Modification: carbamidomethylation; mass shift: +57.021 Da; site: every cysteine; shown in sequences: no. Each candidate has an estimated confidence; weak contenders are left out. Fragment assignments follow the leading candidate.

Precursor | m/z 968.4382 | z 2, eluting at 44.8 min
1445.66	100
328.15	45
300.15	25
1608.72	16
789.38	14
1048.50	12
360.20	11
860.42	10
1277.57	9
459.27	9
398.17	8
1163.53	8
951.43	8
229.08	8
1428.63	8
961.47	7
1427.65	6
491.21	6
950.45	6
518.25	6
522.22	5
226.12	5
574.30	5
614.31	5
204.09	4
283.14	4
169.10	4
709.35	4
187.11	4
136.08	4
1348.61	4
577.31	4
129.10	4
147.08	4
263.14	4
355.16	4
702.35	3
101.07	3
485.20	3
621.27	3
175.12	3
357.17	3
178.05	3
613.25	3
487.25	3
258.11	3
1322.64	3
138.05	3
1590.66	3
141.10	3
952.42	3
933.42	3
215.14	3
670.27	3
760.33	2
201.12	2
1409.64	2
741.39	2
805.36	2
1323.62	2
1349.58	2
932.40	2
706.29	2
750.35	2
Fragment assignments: 175.12: y1 +R | 360.20: y3 +AN | 459.27: y4 +V | 574.30: y5 +D | 702.35: y6 +Q | 789.38: y7 +S | 860.42: y8 +A | 961.47: y9 +T | 1048.50: y10 +S | 1163.53: y11 +D | 1277.57: y12 +N | 1348.61: y13 +A | 1445.66: y14 +P | 1608.72: y15 +Y | 229.08: b2 +(+42.01)-AD | 328.15: b3 +V | 491.21: b4 +Y | 1427.65: y14-H2O | 1428.63: y14-NH3 | 300.15: a3 | 141.10: int. PA-CO | 169.10: int. PA | 263.14: int. VY | 283.14: int. PAN | 398.17: int. PAND | 485.20: int. PANDS | 101.07: Imm-Q | 136.08: Imm-Y
Rank 1: (+42.01)-ADVYPANDSTASQDVANR [almost certain]
Formula: C79H122N24O33 | Error: +0.6 ppm | Matched intensity: 74% | Bond coverage: 15 of 17 | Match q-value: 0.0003 | Stretches of unproven order: A1-D2, A16-N17

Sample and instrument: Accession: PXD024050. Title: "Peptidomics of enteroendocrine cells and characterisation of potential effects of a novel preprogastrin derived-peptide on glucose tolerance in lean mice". In terms of species, the sample is from Mus musculus. No protease digestion was performed before the peptides were measured. The measurements were made on Q Exactive.